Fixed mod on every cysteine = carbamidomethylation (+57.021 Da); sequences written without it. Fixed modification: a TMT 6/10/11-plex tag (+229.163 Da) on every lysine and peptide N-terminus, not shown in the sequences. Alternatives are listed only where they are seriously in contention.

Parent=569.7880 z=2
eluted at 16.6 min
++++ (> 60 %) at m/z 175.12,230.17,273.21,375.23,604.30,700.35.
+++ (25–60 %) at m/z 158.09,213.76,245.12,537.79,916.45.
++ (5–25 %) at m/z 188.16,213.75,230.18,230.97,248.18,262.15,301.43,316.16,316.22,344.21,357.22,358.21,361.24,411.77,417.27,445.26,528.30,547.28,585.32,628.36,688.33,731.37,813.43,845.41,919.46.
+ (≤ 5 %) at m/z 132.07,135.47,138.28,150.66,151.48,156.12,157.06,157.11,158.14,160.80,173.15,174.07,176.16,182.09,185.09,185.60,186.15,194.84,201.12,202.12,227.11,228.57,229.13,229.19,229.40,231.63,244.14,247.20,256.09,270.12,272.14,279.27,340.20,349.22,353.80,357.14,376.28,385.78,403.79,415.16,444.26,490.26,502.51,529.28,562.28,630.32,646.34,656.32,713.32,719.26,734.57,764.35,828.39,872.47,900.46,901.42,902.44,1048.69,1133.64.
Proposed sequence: NTM(+15.99)GDLSR
Certainty: fairly confident, 90%
Modifications: oxidation on M3
Mass error: -3.2 ppm
Explained intensity: 55%
Bonds covered: 7 of 7
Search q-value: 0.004
Protein match: Neuronal pentraxin-1 (Nptx1, Q62443)
Protein positions: 116-123
Precursor neutral mass: 1137.561 Da
Stretches of unproven order: none
Peak annotations: 175.12 is y1, 262.15 is y2, 375.23 is y3, 490.26 is y4, 547.28 is y5, 344.21 is b1, 445.26 is b2, 764.35 is b5, 157.11 is y1-H2O, 158.09 is y1-NH3, 244.14 is y2-H2O, 245.12 is y2-NH3, 357.22 is y3-H2O, 358.21 is y3-NH3, 529.28 is y5-H2O, 630.32 is y6-CH4SO, 731.37 is y7-CH4SO, 528.30 is b3-CH4SO, 585.32 is b4-CH4SO, 700.35 is b5-CH4SO, 813.43 is b6-CH4SO, 900.46 is b7-CH4SO, 316.22 is a1, 417.27 is a2, 537.79 is prec-CH4SO++, 230.17 is whole tag

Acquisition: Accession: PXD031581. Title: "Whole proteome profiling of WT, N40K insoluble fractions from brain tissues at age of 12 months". This one is from Mus musculus. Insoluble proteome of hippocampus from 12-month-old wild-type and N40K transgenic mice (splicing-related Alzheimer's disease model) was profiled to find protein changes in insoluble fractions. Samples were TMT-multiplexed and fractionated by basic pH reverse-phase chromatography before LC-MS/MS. Conditions of this sample: run type: fraction series; material: hippocampus; time: 12 months of age; extract: RIPA-insoluble fraction (8 M urea, 2% SDS); tmt mix: wild type and N40K transgenic; fraction: 33. The digestion used trypsin. MS2 spectra: HCD, acquired on Q Exactive HF.